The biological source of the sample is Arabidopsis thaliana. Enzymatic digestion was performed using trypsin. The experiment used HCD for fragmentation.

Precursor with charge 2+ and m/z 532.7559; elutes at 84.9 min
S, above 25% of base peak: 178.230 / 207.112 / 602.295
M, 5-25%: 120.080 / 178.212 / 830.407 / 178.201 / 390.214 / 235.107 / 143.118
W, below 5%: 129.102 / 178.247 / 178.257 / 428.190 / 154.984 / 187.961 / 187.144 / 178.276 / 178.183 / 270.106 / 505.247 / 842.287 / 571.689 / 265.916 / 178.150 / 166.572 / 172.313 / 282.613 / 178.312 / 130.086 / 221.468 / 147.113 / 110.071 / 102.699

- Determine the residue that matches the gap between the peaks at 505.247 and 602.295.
  gap=97.048; residue=proline (P); residue mass=97.053

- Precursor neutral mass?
  Evaluating 2 × (m/z − 1.00728) gives 1063.497 Da.

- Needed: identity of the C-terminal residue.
  Lysine, written K.

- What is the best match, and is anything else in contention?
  {"SFLDPDGWK": "99%"}

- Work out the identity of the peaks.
  - 120.08: immonium F
- 129.10: y1-H2O
- 130.09: y1-NH3
- 147.11: y1
- 207.11: a2
- 235.11: b2
- 270.11: internal-PDG
- 390.21: y3
- 505.25: y4
- 602.30: y5
- 830.41: y7

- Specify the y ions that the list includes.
  y1, y3, y4, y5 and y7.

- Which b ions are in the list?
  b2.

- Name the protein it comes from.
  Lactoylglutathione lyase GLX1 (GLX1, O65398), residues 261 to 269 (shared; other genes: 2).